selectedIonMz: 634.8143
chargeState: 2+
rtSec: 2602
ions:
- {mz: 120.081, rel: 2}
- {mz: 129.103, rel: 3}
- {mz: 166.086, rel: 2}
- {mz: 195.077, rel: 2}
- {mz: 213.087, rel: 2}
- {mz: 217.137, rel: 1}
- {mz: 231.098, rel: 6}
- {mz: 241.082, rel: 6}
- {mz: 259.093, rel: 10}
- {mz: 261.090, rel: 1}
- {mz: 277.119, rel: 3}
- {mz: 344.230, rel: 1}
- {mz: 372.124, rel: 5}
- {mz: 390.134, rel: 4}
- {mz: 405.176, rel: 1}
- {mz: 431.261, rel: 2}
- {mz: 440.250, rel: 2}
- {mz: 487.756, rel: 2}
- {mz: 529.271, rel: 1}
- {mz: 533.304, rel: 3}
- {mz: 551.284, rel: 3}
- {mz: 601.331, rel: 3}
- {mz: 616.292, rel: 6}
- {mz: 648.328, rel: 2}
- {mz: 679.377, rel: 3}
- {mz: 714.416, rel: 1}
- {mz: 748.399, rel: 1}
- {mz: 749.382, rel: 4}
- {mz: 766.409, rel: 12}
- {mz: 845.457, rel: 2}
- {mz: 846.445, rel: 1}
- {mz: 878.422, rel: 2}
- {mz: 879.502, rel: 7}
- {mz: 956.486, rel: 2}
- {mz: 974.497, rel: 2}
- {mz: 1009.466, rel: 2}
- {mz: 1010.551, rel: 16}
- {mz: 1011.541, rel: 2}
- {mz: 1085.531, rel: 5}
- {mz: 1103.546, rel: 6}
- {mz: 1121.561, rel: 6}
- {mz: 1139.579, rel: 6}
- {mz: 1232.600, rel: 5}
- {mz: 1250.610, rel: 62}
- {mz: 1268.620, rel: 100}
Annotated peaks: 166.086 (y1 +F), 551.284 (y4 +KQE), 679.377 (y5 +K), 766.409 (y6 +S), 879.502 (y7 +L), 440.250 (y7++), 1010.551 (y8 +M), 1139.579 (y9 +E), 259.093 (b2 +EE), 390.134 (b3 +M), 846.445 (b7), 974.497 (b8 +Q), 487.756 (b8++), 1103.546 (b9 +E), 277.119 (y2-H2O), 405.176 (y3-H2O), 748.399 (y6-H2O), 749.382 (y6-NH3), 1121.561 (y9-H2O), 241.082 (b2-H2O), 372.124 (b3-H2O), 956.486 (b8-H2O), 1085.531 (b9-H2O), 231.098 (a2), 1268.620 (prec), 344.230 (internal-SKK), 120.081 (Imm-F)
Likeliest peptide: EEMLSKKQEF
Assignment confidence: 99%
Next best: none
Modified residues: none | Calculated mass: 1267.6118 Da | Error: +1.7 ppm | Backbone bonds with an ion: 9 of 9 | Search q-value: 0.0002 | Protein's organism: Homo sapiens | Order not shown by the fragments: none

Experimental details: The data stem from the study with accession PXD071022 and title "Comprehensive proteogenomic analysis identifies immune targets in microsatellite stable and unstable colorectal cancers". The origin of the sample is Homo sapiens. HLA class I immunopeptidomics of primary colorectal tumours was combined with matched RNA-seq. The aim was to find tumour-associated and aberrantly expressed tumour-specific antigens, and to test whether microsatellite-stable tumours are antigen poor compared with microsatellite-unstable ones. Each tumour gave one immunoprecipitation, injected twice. The sample: material: primary tumor tissue (colon); clinical group: colorectal signet ring cell carcinoma; extract: HLA class I peptides (W6/32 immunoprecipitation). Keep in mind that nobody digested this sample with a protease before measuring it. The instrument in this experiment was Orbitrap Ascend.